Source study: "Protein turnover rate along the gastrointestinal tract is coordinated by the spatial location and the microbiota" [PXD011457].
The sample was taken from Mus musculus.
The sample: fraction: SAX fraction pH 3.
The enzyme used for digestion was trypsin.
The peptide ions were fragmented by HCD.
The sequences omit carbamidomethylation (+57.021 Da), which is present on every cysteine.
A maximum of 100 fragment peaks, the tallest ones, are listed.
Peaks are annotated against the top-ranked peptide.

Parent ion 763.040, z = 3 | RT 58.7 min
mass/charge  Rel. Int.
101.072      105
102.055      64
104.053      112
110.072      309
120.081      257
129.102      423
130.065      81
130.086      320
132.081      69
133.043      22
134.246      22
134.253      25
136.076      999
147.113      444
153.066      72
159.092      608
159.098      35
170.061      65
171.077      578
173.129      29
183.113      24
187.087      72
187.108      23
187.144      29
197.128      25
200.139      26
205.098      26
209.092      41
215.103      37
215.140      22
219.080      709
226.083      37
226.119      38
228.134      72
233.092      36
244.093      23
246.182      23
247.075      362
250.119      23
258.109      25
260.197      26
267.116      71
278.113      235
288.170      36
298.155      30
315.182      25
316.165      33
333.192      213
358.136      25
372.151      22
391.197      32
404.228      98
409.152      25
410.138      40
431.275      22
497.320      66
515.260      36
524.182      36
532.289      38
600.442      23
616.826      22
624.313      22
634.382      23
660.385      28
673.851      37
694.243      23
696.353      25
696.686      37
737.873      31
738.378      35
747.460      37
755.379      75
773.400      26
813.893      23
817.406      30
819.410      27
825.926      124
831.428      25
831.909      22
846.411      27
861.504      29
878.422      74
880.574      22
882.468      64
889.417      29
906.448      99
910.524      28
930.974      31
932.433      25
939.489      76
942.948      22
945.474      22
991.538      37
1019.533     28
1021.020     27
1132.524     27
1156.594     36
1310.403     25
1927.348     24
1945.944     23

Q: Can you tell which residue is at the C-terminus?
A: K (lysine).

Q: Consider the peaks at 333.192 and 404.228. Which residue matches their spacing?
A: gap=71.036; residue=alanine (A); residue mass=71.037

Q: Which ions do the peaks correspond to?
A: 136.076: imm. Y, 219.080: a2, 159.092: imm. W, 147.113: y1, 129.102: y1-H2O, 247.075: b2, 130.086: y1-NH3, 110.072: imm. H, 278.113: int(YN), 333.192: y2, 825.926: y13^2, 104.053: imm. M, 101.072: imm. Q, 906.448: b7, 404.228: y3, 939.489: y15^2, 878.422: b14^2, 228.134: int(NI), 497.320: int(NIIR), 102.055: imm. E, 882.468: y14^2, 410.138: b3, 532.289: y4, 991.538: a8, 226.083: int(NE-H2O), 1156.594: b9, 515.260: y4-NH3, 524.182: b4, 316.165: y2-NH3, 391.197: int(YNI), 930.974: y15-NH3^2, 817.406: y13-NH3^2, 889.417: y7, 1019.533: b8, 1021.020: y16^2, 200.139: int(NI-CO), 315.182: y2-H2O, 258.109: int(EQ), 358.136: int(NNE), 409.152: int(MYN), 250.119: int(YN-CO), 813.893: b13^2, 244.093: int(NE), 372.151: int(NEQ)

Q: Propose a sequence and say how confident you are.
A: DMYNIIRIHNQNNEQAWK
ID confidence: 0.99

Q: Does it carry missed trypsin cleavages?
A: Cleavage did not occur after R7; the total is 1.

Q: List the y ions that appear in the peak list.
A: y1, y2, y3, y4, y7, y13, y14, y15 and y16.